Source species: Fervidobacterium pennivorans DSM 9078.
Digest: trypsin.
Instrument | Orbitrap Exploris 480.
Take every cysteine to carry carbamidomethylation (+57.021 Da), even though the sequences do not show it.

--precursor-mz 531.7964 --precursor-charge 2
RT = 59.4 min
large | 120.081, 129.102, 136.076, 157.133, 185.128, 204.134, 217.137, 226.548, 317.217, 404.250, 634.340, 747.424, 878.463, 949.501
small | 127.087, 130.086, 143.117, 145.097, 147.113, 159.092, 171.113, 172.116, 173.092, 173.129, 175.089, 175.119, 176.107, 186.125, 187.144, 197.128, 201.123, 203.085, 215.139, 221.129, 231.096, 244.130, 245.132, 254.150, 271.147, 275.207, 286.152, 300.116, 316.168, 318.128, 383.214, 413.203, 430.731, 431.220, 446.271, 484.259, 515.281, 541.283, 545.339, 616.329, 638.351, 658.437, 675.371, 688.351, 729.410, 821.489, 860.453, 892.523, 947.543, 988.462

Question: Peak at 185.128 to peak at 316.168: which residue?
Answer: Spacing 131.040 -> methionine (M), residue mass 131.040.

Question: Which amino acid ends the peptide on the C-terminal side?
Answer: K, lysine.

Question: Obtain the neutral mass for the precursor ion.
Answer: A neutral mass of 1061.578 Da follows from (m/z − 1.00728) × 2.

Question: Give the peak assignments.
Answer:
mz,ion
185.13,b2
157.13,a2
634.34,y6
878.46,y8
747.42,y7
129.10,y1-H2O
949.50,y9
217.14,int. ML-CO
404.25,y4
204.13,y2
317.22,y3
316.17,b3
147.11,y1
245.13,int. ML
186.13,y2-H2O
175.09,int. AM-CO
130.09,y1-NH3
318.13,int. TES
187.14,int. LT-CO
860.45,y8-H2O
729.41,y7-H2O
431.22,y8-NH3(2+)
231.10,int. TE
203.09,int. AM
215.14,int. LT
300.12,int. TES-H2O
201.12,int. SL
143.12,int. LG-CO
173.13,int. SL-CO
171.11,int. LG
515.28,y5-H2O
430.73,y8-H2O(2+)
616.33,y6-H2O
197.13,int. LT-H2O

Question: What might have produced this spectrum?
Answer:
1. LAMLTESLGK (prob. 99%)

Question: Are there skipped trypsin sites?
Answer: Zero.

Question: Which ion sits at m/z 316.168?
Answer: The m/z 316.168 peak is b3, meaning the first 3 residues (LAM), charge 1+.

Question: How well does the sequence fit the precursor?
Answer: A theoretical m/z of 531.7968 puts the error at -0.8 ppm.

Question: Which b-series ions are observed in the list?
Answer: b2 and b3.